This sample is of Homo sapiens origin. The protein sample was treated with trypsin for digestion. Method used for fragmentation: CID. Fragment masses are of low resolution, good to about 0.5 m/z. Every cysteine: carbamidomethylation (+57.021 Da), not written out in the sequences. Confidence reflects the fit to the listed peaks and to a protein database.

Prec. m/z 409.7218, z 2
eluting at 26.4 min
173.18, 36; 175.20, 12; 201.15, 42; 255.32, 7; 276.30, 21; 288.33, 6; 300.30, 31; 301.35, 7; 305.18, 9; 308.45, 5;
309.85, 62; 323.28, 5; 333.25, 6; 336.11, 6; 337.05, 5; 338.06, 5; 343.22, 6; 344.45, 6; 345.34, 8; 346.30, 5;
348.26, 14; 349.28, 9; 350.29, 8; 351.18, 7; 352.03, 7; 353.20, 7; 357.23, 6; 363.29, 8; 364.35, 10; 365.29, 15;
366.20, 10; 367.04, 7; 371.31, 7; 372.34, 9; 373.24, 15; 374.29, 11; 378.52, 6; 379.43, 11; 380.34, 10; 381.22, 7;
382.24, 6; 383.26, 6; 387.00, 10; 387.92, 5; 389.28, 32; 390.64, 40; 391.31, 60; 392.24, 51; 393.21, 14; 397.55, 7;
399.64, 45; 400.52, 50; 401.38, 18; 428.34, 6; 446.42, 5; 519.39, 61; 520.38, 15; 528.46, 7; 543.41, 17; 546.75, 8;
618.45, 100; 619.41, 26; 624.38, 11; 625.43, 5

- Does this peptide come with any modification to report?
  No, none.

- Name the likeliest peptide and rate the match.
  1. SLVQDTR, almost certain, 99%

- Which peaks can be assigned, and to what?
  173.18 = a2; 175.20 = y1; 201.15 = b2; 276.30 = y2; 300.30 = b3; 309.85 = y5 2+; 391.31 = y3; 428.34 = b4; 519.39 = y4; 520.38 = y4 isotope; 543.41 = b5; 618.45 = y5; 619.41 = y5 isotope

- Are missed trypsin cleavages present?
  None present.

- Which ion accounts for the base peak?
  That peak, m/z 618.45, is y5: the last 5 residues (VQDTR), charge 1+.

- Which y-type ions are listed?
  y1, y2, y3, y4 and y5.